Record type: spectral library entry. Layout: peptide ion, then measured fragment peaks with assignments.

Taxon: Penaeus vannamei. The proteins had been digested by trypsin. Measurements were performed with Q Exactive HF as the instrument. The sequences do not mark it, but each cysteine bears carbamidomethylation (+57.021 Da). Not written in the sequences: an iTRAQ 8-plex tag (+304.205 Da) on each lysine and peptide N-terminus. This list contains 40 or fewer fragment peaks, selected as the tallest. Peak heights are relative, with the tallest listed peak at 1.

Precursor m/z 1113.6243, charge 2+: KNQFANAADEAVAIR
<peaks>
141.093: 0.12
143.102: 0.24
143.111: 0.11
145.099: 0.37
145.110: 0.12
147.110: 0.11
163.111: 0.24
175.119: 0.66 y1
201.182: 0.56
203.184: 0.13
219.192: 0.40
221.194: 0.10
305.209: 0.23
359.240: 0.17 y3
519.324: 0.13
529.346: 0.30 y5
658.389: 0.91 y6
663.393: 0.22
737.509: 0.51 b1
762.460: 0.16
784.934: 0.16 b9^2
844.456: 0.14 y8
849.458: 0.18 b10^2
851.554: 0.14 b2
884.972: 0.25 b11^2
915.488: 0.12 y9
979.609: 0.12 b3
996.012: 0.13
1004.532: 1.00
1029.526: 0.15 y10
1095.556: 0.12
1100.567: 0.19 y11
1105.115: 0.36 parent-NH3^2
1247.641: 0.17 y12
1375.686: 0.11 y13
1489.740: 0.37 y14
1568.849: 0.15 b9
1922.043: 0.57 b13-NH3
2084.161: 0.14
2085.139: 0.10
</peaks>
Match confidence: confident

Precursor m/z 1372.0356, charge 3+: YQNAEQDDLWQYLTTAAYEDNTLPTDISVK
<peaks>
136.076: 0.17 Y immonium
143.099: 0.08
145.100: 0.13
159.091: 0.46 W immonium
175.119: 0.21
201.183: 0.22
219.193: 0.23
253.079: 0.40
292.130: 0.08 int. QY
298.118: 0.09
305.208: 0.12
314.135: 0.11 int. PTD
315.144: 0.23 int. WQ
365.203: 0.08
404.188: 0.08
451.315: 0.70 y1
468.274: 0.17 b1
550.382: 0.17 y2
551.257: 0.21
596.333: 0.12 b2
634.787: 0.15
637.416: 0.42 y3
691.331: 0.12
710.381: 0.08 b3
750.502: 0.19 y4
781.415: 0.14 b4
784.371: 0.27
845.447: 0.07
848.394: 0.09
910.457: 0.16 b5
929.932: 0.32
1038.515: 0.10 b6
1063.629: 1.00 y7
1153.539: 0.09 b7
1176.717: 0.15 y8
1268.566: 0.28 b8
1340.053: 0.13
1381.650: 0.50 b9
1567.734: 0.14 b10
1695.804: 0.10 b11
</peaks>
Match confidence: fairly confident